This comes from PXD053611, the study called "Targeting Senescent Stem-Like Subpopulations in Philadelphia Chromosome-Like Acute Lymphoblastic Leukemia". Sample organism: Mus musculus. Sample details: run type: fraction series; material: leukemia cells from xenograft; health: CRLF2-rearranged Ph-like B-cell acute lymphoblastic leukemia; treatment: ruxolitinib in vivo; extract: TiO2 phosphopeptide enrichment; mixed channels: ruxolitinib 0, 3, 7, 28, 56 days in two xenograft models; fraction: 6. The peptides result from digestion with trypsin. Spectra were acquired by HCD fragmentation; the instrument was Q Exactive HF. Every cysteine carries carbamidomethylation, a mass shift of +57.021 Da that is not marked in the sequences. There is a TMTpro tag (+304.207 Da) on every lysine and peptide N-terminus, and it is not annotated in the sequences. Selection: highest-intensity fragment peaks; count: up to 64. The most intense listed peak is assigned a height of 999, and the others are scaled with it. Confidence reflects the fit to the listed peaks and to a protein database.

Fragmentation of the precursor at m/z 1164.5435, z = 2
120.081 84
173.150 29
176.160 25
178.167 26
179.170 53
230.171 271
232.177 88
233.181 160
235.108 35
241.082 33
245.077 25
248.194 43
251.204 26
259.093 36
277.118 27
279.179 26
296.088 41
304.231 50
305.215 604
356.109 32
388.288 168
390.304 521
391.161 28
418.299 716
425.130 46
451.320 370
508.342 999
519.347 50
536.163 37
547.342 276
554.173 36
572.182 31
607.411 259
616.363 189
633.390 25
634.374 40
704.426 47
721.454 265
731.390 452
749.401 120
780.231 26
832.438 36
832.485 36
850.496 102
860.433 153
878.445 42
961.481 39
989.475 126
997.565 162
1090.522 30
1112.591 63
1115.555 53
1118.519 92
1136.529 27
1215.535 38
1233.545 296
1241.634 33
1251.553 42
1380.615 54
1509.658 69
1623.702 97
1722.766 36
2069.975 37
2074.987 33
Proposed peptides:
1) IES(+79.97)DEEEDFENKVG | 0.80
2) IES(+79.97)DEEEDFENVKG | 0.20
These differ by one swap of neighbours.
Neutral mass: 2327.072 Da
Annotated peaks (best match): {"b1": 418.299, "intact tag": 305.215, "a1": 390.304, "b4-H3PO4": 731.390, "b8-H3PO4": 1233.545, "b2": 547.342, "y4": 721.454, "y3": 607.411, "b3-H3PO4": 616.363, "y6": 997.565, "b5-H3PO4": 860.433, "b6-H3PO4": 989.475, "y5": 850.496, "b11-H3PO4": 1623.702, "b7-H3PO4": 1118.519, "immonium F": 120.081, "b10-H3PO4": 1509.658, "y7": 1112.591, "b9-H3PO4": 1380.615, "parent-H3PO4++": 1115.555, "a2": 519.347, "y4-NH3": 704.426, "y5-H2O": 832.485, "int EE": 259.093, "y8": 1241.634, "int EE-H2O": 241.082, "int FEN": 391.161, "int FE": 277.118, "int DE": 245.077}